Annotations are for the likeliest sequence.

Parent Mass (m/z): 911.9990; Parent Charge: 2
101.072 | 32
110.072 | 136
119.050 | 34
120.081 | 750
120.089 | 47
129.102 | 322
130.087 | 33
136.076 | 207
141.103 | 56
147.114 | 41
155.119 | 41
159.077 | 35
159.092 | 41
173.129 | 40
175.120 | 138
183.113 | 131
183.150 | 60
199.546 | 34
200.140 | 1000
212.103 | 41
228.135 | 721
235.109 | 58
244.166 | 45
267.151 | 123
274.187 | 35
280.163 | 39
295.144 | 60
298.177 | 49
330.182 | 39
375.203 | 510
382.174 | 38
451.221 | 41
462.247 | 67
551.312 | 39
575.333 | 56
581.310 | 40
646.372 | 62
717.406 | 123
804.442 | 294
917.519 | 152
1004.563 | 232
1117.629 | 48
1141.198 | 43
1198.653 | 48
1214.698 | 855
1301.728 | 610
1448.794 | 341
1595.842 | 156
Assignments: 120.081 is immonium F; 159.077 is internal SA; 175.120 is y1; 200.140 is a2; 228.135 is b2; 235.109 is internal FS; 267.151 is internal FF-CO; 274.187 is y2; 280.163 is internal SPL-H2O; 295.144 is internal FF; 298.177 is internal SPL; 375.203 is b3; 382.174 is internal FFS; 462.247 is y4; 575.333 is y5; 646.372 is y6; 717.406 is y7; 804.442 is y8; 917.519 is y9; 1004.563 is y10; 1117.629 is y11; 1214.698 is y12; 1301.728 is y13; 1448.794 is y14; 1595.842 is y15
Candidate: NIFFSPLSLSAALGMVR (confidence 99%)
Modifications: none; Intensity explained: 80%; Cleavages seen: 14 of 16; Protein: Serpin B12 (SERPINB12, Q96P63); Taxon: Homo sapiens; Precursor neutral mass: 1821.983 Da; Order taken from the database: N1-I2, G14-M15

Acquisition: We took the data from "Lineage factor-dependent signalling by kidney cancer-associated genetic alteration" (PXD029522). Source organism: Homo sapiens. Sample details: material: cells; health: clear cell renal cell carcinoma; treatment: anti-PAX8 pull-down. Peptides were generated by digestion with trypsin. The mass spectrometer used was Q Exactive, with HCD as the fragmentation method.